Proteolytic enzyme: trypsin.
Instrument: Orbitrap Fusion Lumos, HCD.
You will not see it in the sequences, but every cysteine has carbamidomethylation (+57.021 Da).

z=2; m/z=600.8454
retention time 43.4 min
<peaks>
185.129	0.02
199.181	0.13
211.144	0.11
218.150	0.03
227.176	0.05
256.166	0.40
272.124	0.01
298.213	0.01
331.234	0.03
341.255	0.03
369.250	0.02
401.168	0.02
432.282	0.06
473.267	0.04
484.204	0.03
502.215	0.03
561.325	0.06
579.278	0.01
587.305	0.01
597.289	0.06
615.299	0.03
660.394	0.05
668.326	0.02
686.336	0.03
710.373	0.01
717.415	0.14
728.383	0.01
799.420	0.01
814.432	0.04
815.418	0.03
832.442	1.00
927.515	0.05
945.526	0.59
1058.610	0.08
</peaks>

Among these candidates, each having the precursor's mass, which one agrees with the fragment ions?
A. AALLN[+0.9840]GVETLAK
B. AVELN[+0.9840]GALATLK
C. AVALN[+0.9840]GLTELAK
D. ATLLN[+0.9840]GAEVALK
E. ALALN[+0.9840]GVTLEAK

A, namely AALLN[+0.9840]GVETLAK.

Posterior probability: 0.99
Peak assignments:
ion	m/z
AL internal	185.129
LL-CO internal	199.181
y2	218.150
LL internal	227.176
b3	256.166
N[+0.9840]GV internal	272.124
ALL internal	298.213
y3	331.234
a4	341.255
b4	369.250
N[+0.9840]GVE internal	401.168
y4	432.282
y9²⁺	473.267
y5	561.325
y6	660.394
y7	717.415
y8-H2O	814.432
y8-NH3	815.418
y8	832.442
y9-H2O	927.515
y9	945.526
y10	1058.610